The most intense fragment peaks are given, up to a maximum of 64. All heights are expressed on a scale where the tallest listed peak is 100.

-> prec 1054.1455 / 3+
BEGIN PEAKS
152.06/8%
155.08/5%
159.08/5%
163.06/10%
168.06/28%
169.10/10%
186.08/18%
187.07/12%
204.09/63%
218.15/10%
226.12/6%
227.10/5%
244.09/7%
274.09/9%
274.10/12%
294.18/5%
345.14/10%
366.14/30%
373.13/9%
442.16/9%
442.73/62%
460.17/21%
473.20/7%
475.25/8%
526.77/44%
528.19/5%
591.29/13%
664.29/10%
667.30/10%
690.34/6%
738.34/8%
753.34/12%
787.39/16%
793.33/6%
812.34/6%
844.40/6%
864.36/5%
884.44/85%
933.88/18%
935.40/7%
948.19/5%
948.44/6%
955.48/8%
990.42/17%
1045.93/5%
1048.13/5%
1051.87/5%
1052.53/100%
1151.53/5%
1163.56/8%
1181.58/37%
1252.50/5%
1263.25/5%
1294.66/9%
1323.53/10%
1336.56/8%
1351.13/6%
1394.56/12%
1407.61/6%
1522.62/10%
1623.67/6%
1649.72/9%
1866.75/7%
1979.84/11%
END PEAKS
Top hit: GEGESPPVN(-17.03)GTDEAAGATGDAIEPAPPSQGAEAK
Assignment confidence: likely
Precursor neutral mass: 3159.415 Da
Peak identities: 159.08 [a2], 169.10 [int. PA], 187.07 [b2], 218.15 [y2], 227.10 [int. EP], 244.09 [b3], 274.10 [int. GES], 294.18 [int. PPV], 345.14 [a4], 373.13 [b4], 442.16 [b5-H2O], 442.73 [y9^2], 460.17 [b5], 475.25 [y5], 526.77 [y11^2], 591.29 [y12^2], 690.34 [y7], 753.34 [b8], 787.39 [y8], 884.44 [y9], 955.48 [y10], 1048.13 [parent-H2O^3], 1052.53 [y11], 1163.56 [y12-H2O], 1181.58 [y12], 1252.50 [b13], 1294.66 [y13], 1323.53 [b14], 1351.13 [y29^2], 1394.56 [b15], 1522.62 [b17], 1623.67 [b18], 1866.75 [b21], 1979.84 [b22]

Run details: The digesting enzyme was trypsin. Dissociation method: HCD.